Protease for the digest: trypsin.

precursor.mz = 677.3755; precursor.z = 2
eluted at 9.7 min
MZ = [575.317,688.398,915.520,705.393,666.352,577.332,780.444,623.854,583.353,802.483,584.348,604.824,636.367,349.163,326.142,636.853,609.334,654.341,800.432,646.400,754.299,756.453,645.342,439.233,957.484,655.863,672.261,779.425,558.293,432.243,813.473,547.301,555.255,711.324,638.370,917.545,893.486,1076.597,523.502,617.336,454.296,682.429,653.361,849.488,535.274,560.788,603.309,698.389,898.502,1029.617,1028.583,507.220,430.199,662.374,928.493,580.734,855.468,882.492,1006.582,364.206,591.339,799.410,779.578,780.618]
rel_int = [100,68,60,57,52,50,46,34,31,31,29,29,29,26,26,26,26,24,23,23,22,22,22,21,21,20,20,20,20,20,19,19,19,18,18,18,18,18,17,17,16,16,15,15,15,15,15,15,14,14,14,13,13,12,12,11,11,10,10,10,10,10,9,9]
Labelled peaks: {"y5": 575.317, "y6": 688.398, "y8": 915.520, "b3": 326.142, "b4": 439.233, "b6": 666.352, "b8": 893.486, "b9": 1006.582, "y5-NH3": 558.293, "y8-NH3": 898.502}
Top candidate: TSHLNLLNINSK (prob. 99%)
Formula: C58H100N18O19
Theoretical neutral mass: 1352.7412 Da
Mass error: -3.5 ppm
Intensity explained: 26%
Observed mass: 1352.736 Da
Order not shown by the fragments: T1-H3, N5-L6, N10-K12